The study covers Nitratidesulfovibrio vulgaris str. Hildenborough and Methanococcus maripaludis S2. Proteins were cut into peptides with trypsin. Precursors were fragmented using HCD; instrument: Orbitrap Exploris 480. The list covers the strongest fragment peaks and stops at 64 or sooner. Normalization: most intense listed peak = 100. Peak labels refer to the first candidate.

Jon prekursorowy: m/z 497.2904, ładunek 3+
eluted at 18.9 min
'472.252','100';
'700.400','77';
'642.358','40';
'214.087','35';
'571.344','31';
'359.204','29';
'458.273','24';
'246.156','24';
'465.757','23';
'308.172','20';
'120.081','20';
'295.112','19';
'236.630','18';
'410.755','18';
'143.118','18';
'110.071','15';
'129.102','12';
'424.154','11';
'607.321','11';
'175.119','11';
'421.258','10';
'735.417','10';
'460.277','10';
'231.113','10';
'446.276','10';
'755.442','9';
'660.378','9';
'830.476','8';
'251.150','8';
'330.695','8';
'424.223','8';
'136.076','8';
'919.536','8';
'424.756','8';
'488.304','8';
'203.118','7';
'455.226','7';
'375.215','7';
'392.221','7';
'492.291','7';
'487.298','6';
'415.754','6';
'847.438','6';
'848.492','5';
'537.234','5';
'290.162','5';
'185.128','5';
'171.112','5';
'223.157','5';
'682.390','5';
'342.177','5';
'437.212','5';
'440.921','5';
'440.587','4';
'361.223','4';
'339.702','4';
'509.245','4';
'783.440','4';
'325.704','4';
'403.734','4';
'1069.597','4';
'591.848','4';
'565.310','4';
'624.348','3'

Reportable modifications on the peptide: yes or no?
No modification to report.

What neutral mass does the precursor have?
1488.849 Da; that is (m/z − 1.00728) times 3.

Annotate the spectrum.
y(1): 175.119
y(2): 246.156
y(4): 472.252
y(4) 2+: 236.630
y(6): 642.358
y(7): 755.442
y(10): 1069.597
y(11) 2+: 591.848
y(12) 2+: 660.378
y(12) 3+: 440.587
b(2): 171.112
b(3): 308.172
b(4): 421.258
b(5): 492.291
b(6): 607.321
b(7): 735.417
b(8): 848.492
b(8) 2+: 424.756
b(9): 919.536
b(9) 2+: 460.277
y(4)-NH3: 455.226
y(6)-H2O: 624.348
b(3)-H2O: 290.162
b(7)-H2O 2+: 359.204
a(2): 143.118
int. LA: 185.128
int. HL-CO: 223.157
int. HL: 251.150
int. HLAD: 437.212
H immonium: 110.071
y(12) 3+ isotope: 440.921

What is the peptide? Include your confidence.
AVHLADKLAVPEAR [99%]
Likely co-fragmented peptide: FM[+15.9949]EIVPSR/2 at m/z 497.76, with b(2) 295.112, b(3) 424.154, y(4) 458.273, y(6) 700.400, y(7) 847.438